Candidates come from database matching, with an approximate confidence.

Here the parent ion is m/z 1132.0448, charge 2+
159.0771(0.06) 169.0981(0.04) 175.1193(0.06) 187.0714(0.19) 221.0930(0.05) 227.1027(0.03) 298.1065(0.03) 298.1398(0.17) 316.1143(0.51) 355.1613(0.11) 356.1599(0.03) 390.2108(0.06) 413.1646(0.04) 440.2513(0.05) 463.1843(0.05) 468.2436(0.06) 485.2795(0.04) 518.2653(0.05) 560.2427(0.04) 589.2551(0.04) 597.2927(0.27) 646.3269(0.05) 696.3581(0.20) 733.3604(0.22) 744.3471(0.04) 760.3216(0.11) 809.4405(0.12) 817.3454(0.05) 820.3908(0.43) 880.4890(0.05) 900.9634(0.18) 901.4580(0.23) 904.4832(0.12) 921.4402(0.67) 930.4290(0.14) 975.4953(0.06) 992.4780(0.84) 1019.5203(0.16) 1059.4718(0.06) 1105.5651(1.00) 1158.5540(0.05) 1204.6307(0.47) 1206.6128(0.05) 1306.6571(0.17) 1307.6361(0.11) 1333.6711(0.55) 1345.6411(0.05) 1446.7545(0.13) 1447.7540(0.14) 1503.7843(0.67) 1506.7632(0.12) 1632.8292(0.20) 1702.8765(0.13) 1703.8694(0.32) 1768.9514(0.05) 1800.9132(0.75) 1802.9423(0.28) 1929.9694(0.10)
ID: DAEFPAEGLEVLATSSQQSQR
How sure: 99%
Other candidates: nothing close
Mods: none; Molecular formula: C95H151N27O37; Mass error: -0.6 ppm; Explained intensity: 82%; Cleavages seen: 18 of 20; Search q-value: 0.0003; Observed mass: 2262.075 Da
Marked peaks: y1 at 175.1193 | y3 at 390.2108 | y4 at 518.2653 | y5 at 646.3269 | y6 at 733.3604 | y7 at 820.3908 | y8 at 921.4402 | y9 at 992.4780 | y10 at 1105.5651 | y11 at 1204.6307 | y12 at 1333.6711 | y13 at 1446.7545 | y14 at 1503.7843 | y15 at 1632.8292 | y16 at 1703.8694 | y17 at 1800.9132 | y17^2+ at 900.9634 | b2 at 187.0714 | b3 at 316.1143 | b4 at 463.1843 | b5 at 560.2427 | b7 at 760.3216 | b8 at 817.3454 | b9 at 930.4290 | b10 at 1059.4718 | b11 at 1158.5540 | y18-H2O at 1929.9694 | b3-H2O at 298.1065 | a2 at 159.0771 | int. PA at 169.0981 | int. PAE at 298.1398 | int. PAEG at 355.1613 | int. PAEGL at 468.2436 | int. PAEGLE at 597.2927 | int. PAEG M+1 at 356.1599 | y17^2+ M+1 at 901.4580 | y13 M+1 at 1447.7540

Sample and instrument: Biological source: Mus musculus. Digestion: trypsin. Note that the instrument was Q Exactive.